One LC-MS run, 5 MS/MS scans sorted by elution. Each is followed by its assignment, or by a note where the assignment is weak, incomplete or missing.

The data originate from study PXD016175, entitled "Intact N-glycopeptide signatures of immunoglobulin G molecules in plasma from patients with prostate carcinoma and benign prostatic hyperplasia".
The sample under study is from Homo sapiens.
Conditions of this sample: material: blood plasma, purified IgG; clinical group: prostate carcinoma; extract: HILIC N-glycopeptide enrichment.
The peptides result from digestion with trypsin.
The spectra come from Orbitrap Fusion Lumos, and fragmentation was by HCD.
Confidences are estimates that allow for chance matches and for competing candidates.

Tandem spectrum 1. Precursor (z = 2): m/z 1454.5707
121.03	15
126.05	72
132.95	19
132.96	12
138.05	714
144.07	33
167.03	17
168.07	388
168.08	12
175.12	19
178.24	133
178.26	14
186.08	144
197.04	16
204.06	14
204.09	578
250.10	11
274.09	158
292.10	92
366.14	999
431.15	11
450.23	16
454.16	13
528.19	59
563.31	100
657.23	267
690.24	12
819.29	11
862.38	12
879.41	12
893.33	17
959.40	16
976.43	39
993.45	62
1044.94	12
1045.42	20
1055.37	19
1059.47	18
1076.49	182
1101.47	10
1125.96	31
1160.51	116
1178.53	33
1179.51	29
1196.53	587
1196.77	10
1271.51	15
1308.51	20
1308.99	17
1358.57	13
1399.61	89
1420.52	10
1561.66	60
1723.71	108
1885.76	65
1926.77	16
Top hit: N(HexNAc4Hex5NeuAc1)NSDISSTR at M+1
Reliability: 90%
Other candidates: none close
Assignments: 175.12 = y1 +R | 450.23 = y4 +SST | 563.31 = y5 +I | 431.15 = b4 | 862.38 = y8-NH3 | 138.05 = oxonium HexNAc fragment | 144.07 = oxonium HexNAc fragment | 168.07 = oxonium HexNAc-2H2O | 186.08 = oxonium HexNAc-H2O | 204.09 = oxonium HexNAc | 274.09 = oxonium NeuAc-H2O | 292.10 = oxonium NeuAc | 366.14 = oxonium HexHexNAc | 528.19 = oxonium Hex2HexNAc | 657.23 = oxonium HexHexNAcNeuAc | 993.45 = Y0 | 1196.53 = Y1 | 1399.61 = Y2 | 1561.66 = Y3 | 1723.71 = Y4

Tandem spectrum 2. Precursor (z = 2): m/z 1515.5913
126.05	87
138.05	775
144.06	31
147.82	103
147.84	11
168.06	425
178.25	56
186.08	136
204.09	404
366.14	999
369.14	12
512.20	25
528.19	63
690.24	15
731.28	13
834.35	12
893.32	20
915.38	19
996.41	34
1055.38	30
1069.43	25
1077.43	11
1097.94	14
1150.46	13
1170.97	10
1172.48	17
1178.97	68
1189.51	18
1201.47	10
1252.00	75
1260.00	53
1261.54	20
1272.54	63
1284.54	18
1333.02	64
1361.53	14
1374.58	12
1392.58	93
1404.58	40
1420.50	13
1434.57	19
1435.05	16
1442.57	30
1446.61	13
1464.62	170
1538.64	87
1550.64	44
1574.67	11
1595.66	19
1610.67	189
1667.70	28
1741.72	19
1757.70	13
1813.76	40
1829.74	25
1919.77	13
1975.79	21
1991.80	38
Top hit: unknown

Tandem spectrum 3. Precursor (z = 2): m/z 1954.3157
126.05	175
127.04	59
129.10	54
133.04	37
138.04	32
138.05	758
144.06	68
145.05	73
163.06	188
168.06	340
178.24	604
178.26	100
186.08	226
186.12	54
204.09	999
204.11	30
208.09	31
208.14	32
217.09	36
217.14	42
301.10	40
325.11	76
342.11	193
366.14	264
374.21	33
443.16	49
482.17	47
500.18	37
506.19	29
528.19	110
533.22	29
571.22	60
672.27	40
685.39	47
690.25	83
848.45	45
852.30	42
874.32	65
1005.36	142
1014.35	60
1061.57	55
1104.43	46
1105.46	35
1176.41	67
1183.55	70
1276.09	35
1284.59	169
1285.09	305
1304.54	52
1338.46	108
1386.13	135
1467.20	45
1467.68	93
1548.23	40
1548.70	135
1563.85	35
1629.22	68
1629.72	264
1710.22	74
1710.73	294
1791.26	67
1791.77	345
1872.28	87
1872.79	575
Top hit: STGKPTLYN(HexNAc2Hex7)VSLVMSDTAGTC(cam)Y at M+2
Reliability: 90%
Other candidates: none close
Assignments: 342.11 = y2 +C(cam)Y | 443.16 = y3 +T | 500.18 = y4 +G | 571.22 = y5 +A | 672.27 = y6 +T | 874.32 = y8 +SD | 1005.36 = y9 +M | 1104.43 = y10 +V | 1304.54 = y12 +SL | 374.21 = b4 | 685.39 = b7 +PTL | 848.45 = b8 +Y | 1061.57 = b10 +NV | 482.17 = y4-H2O | 138.05 = oxonium HexNAc fragment | 144.06 = oxonium HexNAc fragment | 168.06 = oxonium HexNAc-2H2O | 186.08 = oxonium HexNAc-H2O | 204.09 = oxonium HexNAc | 366.14 = oxonium HexHexNAc | 528.19 = oxonium Hex2HexNAc | 1284.59 = Y1 2+ | 1386.13 = Y2 2+ | 1629.22 = Y5 2+ | 186.12 = int(GK) | 133.04 = imm(C(cam)) | 1285.09 = Y1 2+ isotope | 1629.72 = Y5 2+ isotope

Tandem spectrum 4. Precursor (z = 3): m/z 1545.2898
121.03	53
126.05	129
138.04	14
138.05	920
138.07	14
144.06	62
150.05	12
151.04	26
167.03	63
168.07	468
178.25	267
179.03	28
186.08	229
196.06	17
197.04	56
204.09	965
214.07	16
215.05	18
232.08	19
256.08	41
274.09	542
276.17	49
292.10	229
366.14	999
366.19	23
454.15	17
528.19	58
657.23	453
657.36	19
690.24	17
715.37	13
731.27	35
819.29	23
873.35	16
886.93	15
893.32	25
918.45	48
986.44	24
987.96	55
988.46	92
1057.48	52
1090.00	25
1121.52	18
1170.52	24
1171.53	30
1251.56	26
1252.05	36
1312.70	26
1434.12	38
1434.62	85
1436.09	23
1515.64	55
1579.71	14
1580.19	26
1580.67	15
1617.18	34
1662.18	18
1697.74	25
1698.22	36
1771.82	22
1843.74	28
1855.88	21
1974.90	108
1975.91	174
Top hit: VC(cam)QDC(cam)PLLAPLN(HexNAc5Hex6NeuAc3)DTR at M+1
Reliability: 90%
Other candidates: none close
Assignments: 276.17 = y2 +TR | 715.37 = y6 | 873.35 = b7 | 986.44 = b8 +L | 1057.48 = b9 +A | 1579.71 = b14-H2O | 138.05 = oxonium HexNAc fragment | 144.06 = oxonium HexNAc fragment | 168.07 = oxonium HexNAc-2H2O | 186.08 = oxonium HexNAc-H2O | 204.09 = oxonium HexNAc | 274.09 = oxonium NeuAc-H2O | 292.10 = oxonium NeuAc | 366.14 = oxonium HexHexNAc | 528.19 = oxonium Hex2HexNAc | 657.23 = oxonium HexHexNAcNeuAc | 987.96 = Y1 2+ | 1170.52 = Y3 2+ | 1251.56 = Y4 2+ | 1771.82 = Y0 | 988.46 = Y1 2+ isotope

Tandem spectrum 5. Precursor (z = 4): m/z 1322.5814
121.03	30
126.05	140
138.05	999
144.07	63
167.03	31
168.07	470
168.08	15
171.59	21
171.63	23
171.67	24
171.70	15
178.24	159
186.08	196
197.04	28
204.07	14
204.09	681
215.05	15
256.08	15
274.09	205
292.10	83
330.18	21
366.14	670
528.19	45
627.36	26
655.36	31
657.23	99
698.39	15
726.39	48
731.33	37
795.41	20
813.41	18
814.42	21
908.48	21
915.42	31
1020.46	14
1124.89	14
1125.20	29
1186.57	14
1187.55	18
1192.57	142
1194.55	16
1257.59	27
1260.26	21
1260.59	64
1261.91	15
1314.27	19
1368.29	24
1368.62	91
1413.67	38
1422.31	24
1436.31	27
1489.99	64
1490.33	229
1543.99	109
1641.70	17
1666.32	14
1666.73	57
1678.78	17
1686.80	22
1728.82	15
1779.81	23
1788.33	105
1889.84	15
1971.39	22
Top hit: FSLLGHASISC(cam)TVEN(HexNAc4Hex5NeuAc1)ETIGVWRPSPPTC(cam)EK at M+1
Reliability: 90%
Other candidates: none close
Assignments: 731.33 = y6 | 915.42 = y8 +PS | 1257.59 = y10 +WR | 1413.67 = y12 +GV | 814.42 = y14 2+ +TI | 655.36 = b6 | 726.39 = b7 +A | 813.41 = b8 +S | 330.18 = b3-H2O | 795.41 = b8-H2O | 908.48 = b9-H2O | 1728.82 = b16-NH3 | 627.36 = a6 | 698.39 = a7 | 138.05 = oxonium HexNAc fragment | 144.07 = oxonium HexNAc fragment | 168.07 = oxonium HexNAc-2H2O | 186.08 = oxonium HexNAc-H2O | 204.09 = oxonium HexNAc | 274.09 = oxonium NeuAc-H2O | 292.10 = oxonium NeuAc | 366.14 = oxonium HexHexNAc | 528.19 = oxonium Hex2HexNAc | 657.23 = oxonium HexHexNAcNeuAc | 1124.89 = Y0 3+ | 1192.57 = Y1 3+ | 1260.26 = Y2 3+ | 1314.27 = Y3 3+ | 1368.29 = Y4 3+ | 1422.31 = Y5 3+ | 1686.80 = Y0 2+ | 1788.33 = Y1 2+ | 1260.59 = Y2 3+ isotope | 1368.62 = Y4 3+ isotope